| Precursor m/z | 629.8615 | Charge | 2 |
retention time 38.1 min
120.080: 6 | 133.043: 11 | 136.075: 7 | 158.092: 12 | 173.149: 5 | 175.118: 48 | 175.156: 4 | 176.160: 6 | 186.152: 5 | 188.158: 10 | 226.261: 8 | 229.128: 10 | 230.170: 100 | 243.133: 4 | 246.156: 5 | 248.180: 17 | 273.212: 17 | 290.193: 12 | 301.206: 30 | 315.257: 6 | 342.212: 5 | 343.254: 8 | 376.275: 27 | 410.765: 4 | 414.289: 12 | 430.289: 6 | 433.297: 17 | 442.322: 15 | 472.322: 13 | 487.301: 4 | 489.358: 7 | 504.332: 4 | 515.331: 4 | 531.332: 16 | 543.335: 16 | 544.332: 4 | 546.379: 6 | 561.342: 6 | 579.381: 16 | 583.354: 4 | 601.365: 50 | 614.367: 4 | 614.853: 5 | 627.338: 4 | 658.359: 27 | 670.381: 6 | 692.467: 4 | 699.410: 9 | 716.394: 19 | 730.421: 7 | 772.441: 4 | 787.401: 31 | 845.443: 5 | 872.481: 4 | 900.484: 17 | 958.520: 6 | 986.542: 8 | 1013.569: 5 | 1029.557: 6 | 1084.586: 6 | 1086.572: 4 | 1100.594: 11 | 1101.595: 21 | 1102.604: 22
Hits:
1. (tmt)-AIEN(deam)ELLAR 0.99
Monoisotopic mass: 1257.7132 Da
Peak assignments:
158.09 → y1-17
175.12 → y1
229.13 → y2-17
230.17 → cleaved tag
243.13 → internal IE
246.16 → y2
273.21 → a1
301.21 → b1
342.21 → y3-17
414.29 → b2
472.32 → y4
543.34 → b3
583.35 → y5-18
601.37 → y5
658.36 → b4
716.39 → y6
787.40 → b5
900.48 → b6
958.52 → y8
1013.57 → b7

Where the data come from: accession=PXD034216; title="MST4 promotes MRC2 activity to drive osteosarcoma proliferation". In terms of species, the sample is from Homo sapiens. Sample conditions: strain: SaOS-2; material: osteosarcoma cells; tmt mix: MST4 overexpression and empty vector control, three replicates each. Cleaved with trypsin. MS2 spectra: HCD, acquired on Orbitrap Fusion.